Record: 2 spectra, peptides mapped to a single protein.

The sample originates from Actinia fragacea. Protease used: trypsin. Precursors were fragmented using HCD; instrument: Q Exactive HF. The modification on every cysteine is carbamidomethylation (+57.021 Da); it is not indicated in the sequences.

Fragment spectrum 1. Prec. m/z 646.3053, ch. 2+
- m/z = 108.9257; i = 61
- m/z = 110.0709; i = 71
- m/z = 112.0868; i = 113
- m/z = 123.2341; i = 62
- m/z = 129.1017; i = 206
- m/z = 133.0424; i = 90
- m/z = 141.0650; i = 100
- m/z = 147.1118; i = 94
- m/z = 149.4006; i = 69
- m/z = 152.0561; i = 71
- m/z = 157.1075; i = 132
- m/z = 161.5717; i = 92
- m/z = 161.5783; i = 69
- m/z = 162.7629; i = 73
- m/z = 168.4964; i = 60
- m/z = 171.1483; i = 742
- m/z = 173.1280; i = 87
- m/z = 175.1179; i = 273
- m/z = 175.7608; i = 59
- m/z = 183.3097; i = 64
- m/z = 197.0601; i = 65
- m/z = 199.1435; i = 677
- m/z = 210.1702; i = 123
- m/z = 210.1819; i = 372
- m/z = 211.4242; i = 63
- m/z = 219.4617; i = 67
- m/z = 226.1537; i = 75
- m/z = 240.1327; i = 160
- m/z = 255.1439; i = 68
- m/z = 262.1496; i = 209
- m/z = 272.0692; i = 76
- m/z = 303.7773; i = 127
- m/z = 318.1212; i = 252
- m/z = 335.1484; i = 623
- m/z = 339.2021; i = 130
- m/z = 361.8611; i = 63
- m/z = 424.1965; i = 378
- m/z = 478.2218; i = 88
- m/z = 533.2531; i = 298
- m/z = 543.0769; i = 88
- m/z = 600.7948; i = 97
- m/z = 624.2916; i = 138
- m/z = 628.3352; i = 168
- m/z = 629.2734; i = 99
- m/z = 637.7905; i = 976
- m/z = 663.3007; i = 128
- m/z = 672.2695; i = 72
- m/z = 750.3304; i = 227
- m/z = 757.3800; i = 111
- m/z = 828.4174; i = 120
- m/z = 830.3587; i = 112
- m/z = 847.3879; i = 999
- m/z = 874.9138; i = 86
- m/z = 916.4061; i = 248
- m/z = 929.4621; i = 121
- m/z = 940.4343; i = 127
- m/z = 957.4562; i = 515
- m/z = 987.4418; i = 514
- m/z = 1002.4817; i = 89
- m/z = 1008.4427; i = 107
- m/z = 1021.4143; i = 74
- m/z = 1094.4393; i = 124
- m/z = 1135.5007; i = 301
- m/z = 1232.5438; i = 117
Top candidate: RQTLEEAECR
Reliability: 99%
Fragment annotation: 112.0868 immonium R-NH3; 133.0424 immonium C(cam); 157.1075 y1-H2O; 175.1179 y1; 318.1212 y2-NH3; 335.1484 y2; 628.3352 b5; 637.7905 precursor-NH3(2+); 757.3800 b6; 828.4174 b7; 929.4621 a8; 940.4343 b8-NH3; 957.4562 b8; 1135.5007 y9

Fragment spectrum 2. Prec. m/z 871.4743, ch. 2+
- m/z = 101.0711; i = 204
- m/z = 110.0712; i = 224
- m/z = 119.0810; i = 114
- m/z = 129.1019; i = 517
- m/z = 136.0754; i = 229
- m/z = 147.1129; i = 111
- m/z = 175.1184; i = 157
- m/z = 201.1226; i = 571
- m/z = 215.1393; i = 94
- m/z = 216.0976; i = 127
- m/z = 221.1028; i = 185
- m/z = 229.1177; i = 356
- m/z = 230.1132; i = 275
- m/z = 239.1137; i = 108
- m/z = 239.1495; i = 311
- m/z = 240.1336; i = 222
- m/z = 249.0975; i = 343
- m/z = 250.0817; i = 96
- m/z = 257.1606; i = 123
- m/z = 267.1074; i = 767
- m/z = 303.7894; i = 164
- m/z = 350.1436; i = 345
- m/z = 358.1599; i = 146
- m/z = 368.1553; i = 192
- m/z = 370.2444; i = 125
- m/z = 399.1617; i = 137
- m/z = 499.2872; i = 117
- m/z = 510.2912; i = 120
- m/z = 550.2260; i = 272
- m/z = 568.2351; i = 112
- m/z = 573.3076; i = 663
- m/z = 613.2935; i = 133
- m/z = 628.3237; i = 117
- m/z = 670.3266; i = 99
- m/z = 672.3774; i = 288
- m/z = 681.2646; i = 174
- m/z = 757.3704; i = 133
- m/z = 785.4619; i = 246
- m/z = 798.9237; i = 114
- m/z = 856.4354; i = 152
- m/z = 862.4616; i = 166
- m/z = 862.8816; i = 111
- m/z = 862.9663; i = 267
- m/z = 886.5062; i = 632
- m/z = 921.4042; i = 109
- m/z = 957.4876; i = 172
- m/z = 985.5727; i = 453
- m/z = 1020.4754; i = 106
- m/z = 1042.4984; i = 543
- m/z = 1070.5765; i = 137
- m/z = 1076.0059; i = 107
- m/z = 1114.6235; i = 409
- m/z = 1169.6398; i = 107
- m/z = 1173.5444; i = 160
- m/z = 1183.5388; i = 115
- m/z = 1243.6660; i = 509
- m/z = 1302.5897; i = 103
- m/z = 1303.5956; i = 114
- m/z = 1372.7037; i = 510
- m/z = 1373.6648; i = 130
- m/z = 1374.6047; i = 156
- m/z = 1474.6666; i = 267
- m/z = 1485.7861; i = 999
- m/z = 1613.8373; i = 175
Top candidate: KQLEEEVTLVGNNLR
Reliability: 99%
Fragment annotation: 101.0711 immonium Q; 175.1184 y1; 201.1226 internal VT; 215.1393 internal TL; 229.1177 internal EV; 239.1495 b2-H2O; 240.1336 b2-NH3; 257.1606 b2; 358.1599 internal EEV; 370.2444 b3; 499.2872 b4; 573.3076 y5; 628.3237 b5; 672.3774 y6; 757.3704 b6; 785.4619 y7; 856.4354 b7; 862.4616 precursor-H2O(2+); 862.9663 precursor-NH3(2+); 886.5062 y8; 957.4876 b8; 985.5727 y9; 1070.5765 b9; 1114.6235 y10; 1169.6398 b10; 1243.6660 y11; 1372.7037 y12; 1485.7861 y13; 1613.8373 y14

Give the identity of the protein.
Tropomyosin-like (LOC116303629, A0A6P8IPS3, Actinia tenebrosa).

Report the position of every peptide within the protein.
RQTLEEAECR (12-21), KQLEEEVTLVGNNLR (149-163).

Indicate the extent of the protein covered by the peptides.
25 of 242 residues covered (10%).